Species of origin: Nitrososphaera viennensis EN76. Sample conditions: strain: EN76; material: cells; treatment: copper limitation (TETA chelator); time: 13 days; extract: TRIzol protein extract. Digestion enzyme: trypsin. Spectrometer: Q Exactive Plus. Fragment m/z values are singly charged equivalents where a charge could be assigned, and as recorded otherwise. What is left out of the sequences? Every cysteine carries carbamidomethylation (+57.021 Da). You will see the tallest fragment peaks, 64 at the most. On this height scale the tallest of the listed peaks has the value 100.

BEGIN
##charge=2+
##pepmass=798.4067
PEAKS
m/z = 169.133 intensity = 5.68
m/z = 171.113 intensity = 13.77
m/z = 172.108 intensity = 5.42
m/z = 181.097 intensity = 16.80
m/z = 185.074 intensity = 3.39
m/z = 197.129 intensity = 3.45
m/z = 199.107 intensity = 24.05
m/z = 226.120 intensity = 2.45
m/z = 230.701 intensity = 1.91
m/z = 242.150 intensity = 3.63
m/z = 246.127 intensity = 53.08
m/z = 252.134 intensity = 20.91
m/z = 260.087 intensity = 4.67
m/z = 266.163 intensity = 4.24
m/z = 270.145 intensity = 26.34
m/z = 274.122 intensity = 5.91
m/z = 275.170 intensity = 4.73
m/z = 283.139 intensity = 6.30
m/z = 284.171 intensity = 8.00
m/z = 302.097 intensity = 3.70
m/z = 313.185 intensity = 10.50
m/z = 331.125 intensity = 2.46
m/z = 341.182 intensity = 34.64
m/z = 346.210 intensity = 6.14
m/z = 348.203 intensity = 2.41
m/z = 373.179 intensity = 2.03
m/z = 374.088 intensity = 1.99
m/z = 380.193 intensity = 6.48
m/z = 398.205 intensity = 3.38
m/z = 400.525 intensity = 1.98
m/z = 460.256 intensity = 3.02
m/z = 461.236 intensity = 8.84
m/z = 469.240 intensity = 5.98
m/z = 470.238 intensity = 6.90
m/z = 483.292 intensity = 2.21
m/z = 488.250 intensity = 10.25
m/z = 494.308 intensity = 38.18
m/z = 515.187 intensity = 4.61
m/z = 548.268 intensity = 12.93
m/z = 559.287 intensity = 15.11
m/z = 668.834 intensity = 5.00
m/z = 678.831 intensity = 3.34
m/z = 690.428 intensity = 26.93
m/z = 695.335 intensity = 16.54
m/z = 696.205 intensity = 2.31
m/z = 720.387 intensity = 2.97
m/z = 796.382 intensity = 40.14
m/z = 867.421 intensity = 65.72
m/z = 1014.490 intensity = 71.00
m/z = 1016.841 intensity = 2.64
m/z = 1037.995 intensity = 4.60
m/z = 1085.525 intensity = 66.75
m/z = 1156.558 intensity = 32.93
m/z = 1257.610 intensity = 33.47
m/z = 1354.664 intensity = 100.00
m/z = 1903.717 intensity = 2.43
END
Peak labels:
* 275.170 = y2 +QK
* 346.210 = y3 +A
* 461.236 = y4 +D
* 548.268 = y5 +S
* 695.335 = y6 +F
* 796.382 = y7 +T
* 867.421 = y8 +A
* 1014.490 = y9 +F
* 1085.525 = y10 +A
* 1156.558 = y11 +A
* 1257.610 = y12 +T
* 1354.664 = y13 +P
* 242.150 = b3 +AGI
* 668.834 = y13-H2O^2
* 171.113 = GI internal
* 181.097 = PT-H2O internal
* 199.107 = PT internal
* 252.134 = PTA-H2O internal
* 270.145 = PTA internal
* 341.182 = PTAA internal
* 488.250 = PTAAF internal
* 559.287 = PTAAFA internal
Peptide: AGIPTAAFATFSDAQK
Posterior probability: 0.99
Mods: none
Chemical formula: C72H110N18O23
Intensity explained: 72%
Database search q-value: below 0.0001
Organism: Nitrososphaera viennensis
Order taken from the database: A1-I3, Q15-K16